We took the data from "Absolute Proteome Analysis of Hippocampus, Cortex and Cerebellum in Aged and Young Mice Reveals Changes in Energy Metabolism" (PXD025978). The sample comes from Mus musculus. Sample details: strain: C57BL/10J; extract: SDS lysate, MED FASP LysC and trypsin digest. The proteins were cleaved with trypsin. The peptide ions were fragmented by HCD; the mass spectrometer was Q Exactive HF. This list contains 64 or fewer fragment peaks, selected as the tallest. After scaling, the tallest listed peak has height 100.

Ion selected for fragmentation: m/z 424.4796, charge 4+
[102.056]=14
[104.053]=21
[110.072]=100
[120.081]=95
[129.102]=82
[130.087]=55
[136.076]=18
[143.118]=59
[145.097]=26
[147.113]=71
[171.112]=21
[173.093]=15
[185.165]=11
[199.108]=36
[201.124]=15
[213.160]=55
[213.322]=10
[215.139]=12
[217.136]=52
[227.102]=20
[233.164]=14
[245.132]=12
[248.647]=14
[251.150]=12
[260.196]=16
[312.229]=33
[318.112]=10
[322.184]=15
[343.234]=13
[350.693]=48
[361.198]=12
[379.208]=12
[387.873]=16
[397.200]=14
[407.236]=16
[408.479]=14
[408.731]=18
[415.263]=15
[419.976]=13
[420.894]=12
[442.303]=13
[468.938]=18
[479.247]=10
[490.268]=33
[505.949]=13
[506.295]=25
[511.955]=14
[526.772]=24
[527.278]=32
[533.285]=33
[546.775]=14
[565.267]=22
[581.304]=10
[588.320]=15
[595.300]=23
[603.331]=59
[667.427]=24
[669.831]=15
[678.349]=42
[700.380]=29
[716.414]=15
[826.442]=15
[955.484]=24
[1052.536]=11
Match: PEIRLPSGSDHVM(ox)LK
Confidence: 99%
Modified residues: oxidation on M13
Molecular formula: C73H123N21O23S
Calculated mass: 1693.8821 Da
Precursor mass error: +4.2 ppm
Intensity explained: 47%
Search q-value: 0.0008
From protein: Neural cell adhesion molecule 1 (Ncam1, P13595)
Protein's organism: Mus musculus
Stretches of unproven order: L5-D10
Fragment matches:
  102.056 E immonium
  104.053 M immonium
  110.072 H immonium
  129.102 y1-H2O
  130.087 y1-NH3
  147.113 y1
  199.108 a2
  227.102 b2
  248.647 b4++
  260.196 y2
  322.184 y5++
  343.234 y3-CH4SO
  397.200 b11+++
  407.236 y3
  408.479 precursor-CH4SO++++
  408.731 precursor-CH4SO++++ M+1
  419.976 precursor-H2O++++
  442.303 y4-CH4SO
  490.268 y13+++
  506.295 y4
  526.772 b10++
  527.278 b10++ M+1
  533.285 y14+++
  595.300 b11++
  678.349 y12++
  1052.536 b10